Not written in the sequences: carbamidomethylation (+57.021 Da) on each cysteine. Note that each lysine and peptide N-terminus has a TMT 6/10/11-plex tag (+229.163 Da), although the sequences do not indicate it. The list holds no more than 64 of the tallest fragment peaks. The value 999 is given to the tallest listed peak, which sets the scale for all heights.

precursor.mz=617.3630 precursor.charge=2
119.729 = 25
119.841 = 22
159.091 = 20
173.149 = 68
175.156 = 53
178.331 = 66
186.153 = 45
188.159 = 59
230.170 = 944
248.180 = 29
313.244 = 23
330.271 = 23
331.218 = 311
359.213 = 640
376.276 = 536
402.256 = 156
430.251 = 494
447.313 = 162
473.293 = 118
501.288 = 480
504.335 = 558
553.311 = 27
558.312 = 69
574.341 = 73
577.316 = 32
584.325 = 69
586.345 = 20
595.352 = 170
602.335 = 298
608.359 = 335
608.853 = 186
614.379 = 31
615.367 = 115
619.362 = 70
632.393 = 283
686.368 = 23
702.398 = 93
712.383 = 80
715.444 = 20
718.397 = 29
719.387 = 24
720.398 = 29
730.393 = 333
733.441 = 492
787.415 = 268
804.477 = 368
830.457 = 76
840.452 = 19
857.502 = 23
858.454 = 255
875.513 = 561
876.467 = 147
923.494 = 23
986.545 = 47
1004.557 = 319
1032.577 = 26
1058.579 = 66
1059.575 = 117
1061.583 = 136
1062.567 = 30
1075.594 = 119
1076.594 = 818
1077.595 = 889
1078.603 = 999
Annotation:
mz,ion
376.276,y_1
447.313,y_2
504.335,y_3
632.393,y_4
733.441,y_5
804.477,y_6
875.513,y_7
359.213,b_1
430.251,b_2
501.288,b_3
602.335,b_4
730.393,b_5
787.415,b_6
858.454,b_7
614.379,y_4-H2O
615.367,y_4-NH3
857.502,y_7-H2O
584.325,b_4-H2O
712.383,b_5-H2O
331.218,a_1
402.256,a_2
473.293,a_3
574.341,a_4
702.398,a_5
830.457,a_7
608.359,precursor-H2O^2+
608.853,precursor-NH3^2+
230.170,tag ion
Best match: EAATQGAK
How sure: almost certain, 99%
Also possible: -
Modified residues: only the fixed ones
Intensity explained: 64%
Bond coverage: 7 of 7
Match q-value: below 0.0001
Species: Homo sapiens
Neutral mass: 1232.711 Da

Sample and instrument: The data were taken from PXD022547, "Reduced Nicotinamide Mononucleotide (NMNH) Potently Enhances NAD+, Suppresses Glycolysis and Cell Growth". Sampled organism(s): Homo sapiens. Experimental condition: material: cultured cells. Cleaved with trypsin. Instrument and fragmentation method: Orbitrap Fusion Lumos, HCD.